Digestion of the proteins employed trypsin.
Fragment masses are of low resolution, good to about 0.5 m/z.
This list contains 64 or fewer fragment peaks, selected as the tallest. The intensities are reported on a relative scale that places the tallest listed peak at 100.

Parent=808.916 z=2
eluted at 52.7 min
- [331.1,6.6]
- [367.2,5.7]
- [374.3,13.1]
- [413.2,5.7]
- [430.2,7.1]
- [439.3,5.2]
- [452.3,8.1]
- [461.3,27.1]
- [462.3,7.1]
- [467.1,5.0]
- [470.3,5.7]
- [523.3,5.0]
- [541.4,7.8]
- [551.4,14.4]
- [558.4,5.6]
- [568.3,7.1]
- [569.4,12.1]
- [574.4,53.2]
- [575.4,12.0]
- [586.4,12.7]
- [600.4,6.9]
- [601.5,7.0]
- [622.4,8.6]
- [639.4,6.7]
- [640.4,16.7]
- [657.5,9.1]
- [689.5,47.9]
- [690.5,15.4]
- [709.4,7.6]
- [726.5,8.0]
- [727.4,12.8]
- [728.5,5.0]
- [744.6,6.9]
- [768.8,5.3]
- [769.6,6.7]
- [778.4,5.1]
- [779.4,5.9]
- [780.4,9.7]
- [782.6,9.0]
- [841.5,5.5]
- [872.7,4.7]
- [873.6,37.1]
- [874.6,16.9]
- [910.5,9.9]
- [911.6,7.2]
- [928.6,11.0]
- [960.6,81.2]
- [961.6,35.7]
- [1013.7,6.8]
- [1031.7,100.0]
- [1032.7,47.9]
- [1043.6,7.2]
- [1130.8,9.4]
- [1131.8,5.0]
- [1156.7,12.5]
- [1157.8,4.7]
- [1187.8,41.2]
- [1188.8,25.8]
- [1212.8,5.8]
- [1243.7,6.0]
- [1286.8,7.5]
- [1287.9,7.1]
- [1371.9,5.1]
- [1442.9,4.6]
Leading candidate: SNEVGVASALDLAQSR
Reliability: 99%
Alternative assignments: nothing close
Modifications: none | Elemental formula: C66H113N21O26 | Precursor neutral mass: 1615.817 Da | Order taken from the database: S1-E3, A9-L10, A13-S15
Matched peaks: 461.3: y4; 574.4: y5; 689.5: y6; 873.6: y8; 960.6: y9; 1031.7: y10; 1130.8: y11; 1187.8: y12; 1286.8: y13; 331.1: b3; 430.2: b4; 586.4: b6; 657.5: b7; 744.6: b8; 928.6: b10; 1043.6: b11; 1156.7: b12; 1442.9: b15; 1013.7: y10-H2O; 413.2: b4-NH3; 470.3: b5-NH3; 568.3: b6-H2O; 569.4: b6-NH3; 639.4: b7-H2O; 640.4: b7-NH3; 726.5: b8-H2O; 727.4: b8-NH3; 910.5: b10-H2O; 558.4: a6; 462.3: y4 13C; 575.4: y5 13C; 690.5: y6 13C; 728.5: b8-NH3 13C; 874.6: y8 13C; 961.6: y9 13C; 1032.7: y10 13C; 1131.8: y11 13C; 1157.8: b12 13C; 1188.8: y12 13C; 1287.9: y13 13C